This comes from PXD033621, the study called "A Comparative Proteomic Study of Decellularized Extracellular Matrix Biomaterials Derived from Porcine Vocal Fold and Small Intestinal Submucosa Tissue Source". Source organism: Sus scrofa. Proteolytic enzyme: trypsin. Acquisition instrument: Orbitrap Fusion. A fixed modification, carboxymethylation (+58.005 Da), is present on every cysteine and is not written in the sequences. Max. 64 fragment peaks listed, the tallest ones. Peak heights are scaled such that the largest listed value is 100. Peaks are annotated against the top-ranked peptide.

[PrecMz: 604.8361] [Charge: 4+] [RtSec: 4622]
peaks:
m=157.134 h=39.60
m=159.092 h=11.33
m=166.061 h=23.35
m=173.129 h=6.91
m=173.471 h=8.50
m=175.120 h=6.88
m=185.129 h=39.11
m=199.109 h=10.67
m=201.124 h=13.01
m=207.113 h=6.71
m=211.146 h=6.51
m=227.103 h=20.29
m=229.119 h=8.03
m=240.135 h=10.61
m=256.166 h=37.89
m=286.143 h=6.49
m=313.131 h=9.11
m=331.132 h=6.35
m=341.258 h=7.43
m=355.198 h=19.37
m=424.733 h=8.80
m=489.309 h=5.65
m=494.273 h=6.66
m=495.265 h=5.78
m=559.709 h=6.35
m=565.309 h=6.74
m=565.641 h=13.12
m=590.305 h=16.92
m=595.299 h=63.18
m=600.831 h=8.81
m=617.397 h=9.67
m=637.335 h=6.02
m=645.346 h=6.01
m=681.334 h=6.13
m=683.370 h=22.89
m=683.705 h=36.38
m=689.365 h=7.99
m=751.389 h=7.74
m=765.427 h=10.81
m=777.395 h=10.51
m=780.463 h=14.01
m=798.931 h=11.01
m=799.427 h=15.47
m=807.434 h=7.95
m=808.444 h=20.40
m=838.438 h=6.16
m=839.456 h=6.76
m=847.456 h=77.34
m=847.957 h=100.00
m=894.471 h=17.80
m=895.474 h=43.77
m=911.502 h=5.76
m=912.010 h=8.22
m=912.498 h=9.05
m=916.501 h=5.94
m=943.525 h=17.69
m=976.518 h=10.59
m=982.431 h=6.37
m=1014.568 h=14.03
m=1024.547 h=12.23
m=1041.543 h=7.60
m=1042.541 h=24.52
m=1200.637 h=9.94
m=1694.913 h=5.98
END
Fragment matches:
489.309: y5
617.397: y6
780.463: y7
943.525: y8
1014.568: y9
1200.637: y10
600.831: y10++
798.931: y14++
847.456: y15++
565.309: y15+++
911.502: y16++
1024.547: y18++
683.370: y18+++
185.129: b2
256.166: b3
201.124: y2-NH3
838.438: y15-H2O++
1041.543: b19-H2O++
157.134: a2
355.198: internal-PEK
159.092: imm(W)
565.641: y15+++ isotope
683.705: y18+++ isotope
799.427: y14++ isotope
847.957: y15++ isotope
912.010: y16++ isotope
ID: LAALPEKPPAIDWAYYKATVAK
Posterior probability: 99%
PTMs: none | Calculated mass: 2415.3202 Da | Error: -2.0 ppm | Bond coverage: 12 of 21 | Observed mass: 2415.315 Da | Order not fixed by the main ion series: L1-A2, P5-E6, P9-D12, A18-K22